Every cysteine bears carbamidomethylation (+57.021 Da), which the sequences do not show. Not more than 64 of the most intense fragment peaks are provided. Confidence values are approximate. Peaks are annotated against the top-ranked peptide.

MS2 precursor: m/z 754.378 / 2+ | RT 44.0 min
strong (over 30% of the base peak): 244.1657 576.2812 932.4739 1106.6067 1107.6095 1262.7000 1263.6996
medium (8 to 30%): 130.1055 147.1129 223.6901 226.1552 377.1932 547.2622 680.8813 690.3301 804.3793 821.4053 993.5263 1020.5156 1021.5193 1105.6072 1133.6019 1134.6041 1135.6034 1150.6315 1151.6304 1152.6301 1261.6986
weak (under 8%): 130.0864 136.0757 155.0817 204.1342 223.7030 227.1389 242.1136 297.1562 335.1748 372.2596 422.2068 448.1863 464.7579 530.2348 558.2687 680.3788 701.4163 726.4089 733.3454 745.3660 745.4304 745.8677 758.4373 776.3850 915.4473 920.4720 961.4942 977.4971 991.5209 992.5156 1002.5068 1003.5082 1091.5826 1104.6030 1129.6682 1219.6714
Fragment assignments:
130.0864 → y1-NH3
147.1129 → y1
204.1342 → y2
242.1136 → internal PGS
335.1748 → y3
422.2068 → y4
530.2348 → b4-NH3
547.2622 → b4
558.2687 → y6-H2O
576.2812 → y6
733.3454 → b5
745.3660 → precursor-H2O^2+
745.8677 → precursor-NH3^2+
776.3850 → a6
804.3793 → b6
915.4473 → b7-NH3
932.4739 → b7
961.4942 → y9
Peptide call: RFQDWAKPGSMGK [confident]
Modified residues: none
Calculated mass: 1506.7402 Da
Matched intensity: 22%
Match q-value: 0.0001
Source protein: Chlorophyll a-b binding protein, chloroplastic (KK1_030194, A0A151RZX1)
Position in protein: 170-182
Species: Cajanus cajan
Observed mass: 1506.741 Da

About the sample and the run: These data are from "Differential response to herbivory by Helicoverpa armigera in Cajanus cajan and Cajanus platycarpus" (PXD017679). The sample was sourced from Cajanus cajan. The sample: material: leaf. Proteolytic enzyme: trypsin. Data were collected on Q Exactive HF.